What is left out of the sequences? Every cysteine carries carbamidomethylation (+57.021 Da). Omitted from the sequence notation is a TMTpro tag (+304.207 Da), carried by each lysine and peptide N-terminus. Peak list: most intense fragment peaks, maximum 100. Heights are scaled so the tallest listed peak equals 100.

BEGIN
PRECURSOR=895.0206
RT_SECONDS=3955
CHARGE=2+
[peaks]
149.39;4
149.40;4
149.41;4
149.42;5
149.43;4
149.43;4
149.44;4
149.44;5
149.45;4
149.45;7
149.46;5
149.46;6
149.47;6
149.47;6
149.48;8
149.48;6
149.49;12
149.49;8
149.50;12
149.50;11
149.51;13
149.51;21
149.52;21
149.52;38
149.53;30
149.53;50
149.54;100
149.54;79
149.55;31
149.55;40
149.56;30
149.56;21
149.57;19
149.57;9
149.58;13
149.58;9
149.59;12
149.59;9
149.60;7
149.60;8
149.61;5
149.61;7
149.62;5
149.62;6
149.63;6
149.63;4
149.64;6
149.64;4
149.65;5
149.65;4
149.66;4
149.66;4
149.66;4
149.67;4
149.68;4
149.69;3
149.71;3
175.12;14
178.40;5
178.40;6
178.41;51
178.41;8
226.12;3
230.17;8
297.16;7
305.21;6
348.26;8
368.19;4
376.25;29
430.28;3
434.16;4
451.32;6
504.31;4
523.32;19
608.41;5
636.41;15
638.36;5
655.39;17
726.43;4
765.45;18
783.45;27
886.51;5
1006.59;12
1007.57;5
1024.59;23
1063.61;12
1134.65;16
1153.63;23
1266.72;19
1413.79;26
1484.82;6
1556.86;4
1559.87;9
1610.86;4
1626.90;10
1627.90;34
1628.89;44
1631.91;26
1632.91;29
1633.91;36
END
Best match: AFLEQIGAPQAALR, probability 0.99
Mods: only the fixed ones
Formula: C75[13C]7H134N20[15N]2O22
Error: +2.7 ppm
Share of listed intensity explained: 24%
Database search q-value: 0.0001
Organism: Homo sapiens
Order taken from the database: Q5-I6, P9-Q10, A11-L13
Annotation:
175.12	y1
226.12	int(GAP)
297.16	int(APQ)
305.21	whole tag
348.26	a1
368.19	int(APQA)
376.25	b1
430.28	y4
523.32	b2
608.41	a3
636.41	b3
638.36	y6-NH3
655.39	y6
726.43	y7
765.45	b4
783.45	y8
886.51	p-NH3 2+
1006.59	b6
1007.57	y10-NH3
1024.59	y10
1063.61	b7
1134.65	b8
1153.63	y11
1266.72	y12
1413.79	y13

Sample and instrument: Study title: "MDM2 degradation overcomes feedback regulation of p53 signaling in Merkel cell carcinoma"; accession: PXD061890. The sample comes from Homo sapiens. Enzyme used for proteolysis: trypsin. Recorded with HCD fragmentation (instrument: Orbitrap Fusion Lumos).